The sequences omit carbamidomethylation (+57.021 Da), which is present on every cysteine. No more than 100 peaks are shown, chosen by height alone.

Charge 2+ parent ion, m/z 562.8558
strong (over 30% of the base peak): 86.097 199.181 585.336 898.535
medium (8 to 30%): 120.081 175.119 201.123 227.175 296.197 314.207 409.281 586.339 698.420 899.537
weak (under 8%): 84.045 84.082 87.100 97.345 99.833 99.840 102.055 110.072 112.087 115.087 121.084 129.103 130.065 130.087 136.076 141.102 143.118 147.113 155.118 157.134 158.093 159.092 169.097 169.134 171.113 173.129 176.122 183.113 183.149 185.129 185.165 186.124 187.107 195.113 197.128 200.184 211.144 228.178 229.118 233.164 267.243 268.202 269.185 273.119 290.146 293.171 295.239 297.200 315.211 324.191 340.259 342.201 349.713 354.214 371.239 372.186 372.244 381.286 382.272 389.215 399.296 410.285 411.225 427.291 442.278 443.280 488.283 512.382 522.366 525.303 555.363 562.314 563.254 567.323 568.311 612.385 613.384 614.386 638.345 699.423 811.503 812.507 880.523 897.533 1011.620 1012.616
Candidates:
  LLSLLPVVDR (prob. 0.99)
Modifications: none; Molecular formula: C52H93N13O14; Monoisotopic mass: 1123.6965 Da; Error: +0.5 ppm; Bond coverage: 9 of 9
Peaks accounted for: {"175.119": "y(1)+", "290.146": "y(2)+", "389.215": "y(3)+", "488.283": "y(4)+", "585.336": "y(5)+", "293.171": "y(5)++", "698.420": "y(6)+", "349.713": "y(6)++", "811.503": "y(7)+", "898.535": "y(8)+", "1011.620": "y(9)+", "227.175": "b(2)+", "314.207": "b(3)+", "427.291": "b(4)+", "158.093": "y(1)-NH3+", "273.119": "y(2)-NH3+", "372.186": "y(3)-NH3+", "567.323": "y(5)-H2O+", "568.311": "y(5)-NH3+", "880.523": "y(8)-H2O+", "296.197": "b(3)-H2O+", "409.281": "b(4)-H2O+", "522.366": "b(5)-H2O+", "199.181": "a(2)+", "399.296": "a(4)+", "169.134": "PV-CO internal", "173.129": "LS-CO internal", "183.113": "LS-H2O internal", "183.149": "LP-CO internal", "197.128": "PV internal", "201.123": "LS internal", "211.144": "LP internal", "411.225": "PVVD internal", "86.097": "imm. L/I", "112.087": "imm. R-NH3", "87.100": "imm. L/I isotope", "176.122": "y(1)+ isotope", "200.184": "a(2)+ isotope", "228.178": "b(2)+ isotope", "297.200": "b(3)-H2O+ isotope", "315.211": "b(3)+ isotope", "410.285": "b(4)-H2O+ isotope", "586.339": "y(5)+ isotope", "699.423": "y(6)+ isotope", "812.507": "y(7)+ isotope", "899.537": "y(8)+ isotope", "1012.616": "y(9)+ isotope"}
Likely also present: GKDLLFIGGGIGLAPVR (3+), giving b(2)+ 186.124, y(3)+ 371.239, y(4)+ 442.278, y(5)+ 555.363, y(6)+ 612.385

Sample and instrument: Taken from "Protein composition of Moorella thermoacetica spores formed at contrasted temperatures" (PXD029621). Material from Moorella thermoacetica ATCC 39073 was analysed. Sample details: strain: ATCC 39073; material: spores; treatment: sporulation at 55 °C; medium: meat liver agar; extract: total spore protein extract. Cleavage enzyme: trypsin. The instrument was Exactive Plus, and the fragmentation method was HCD.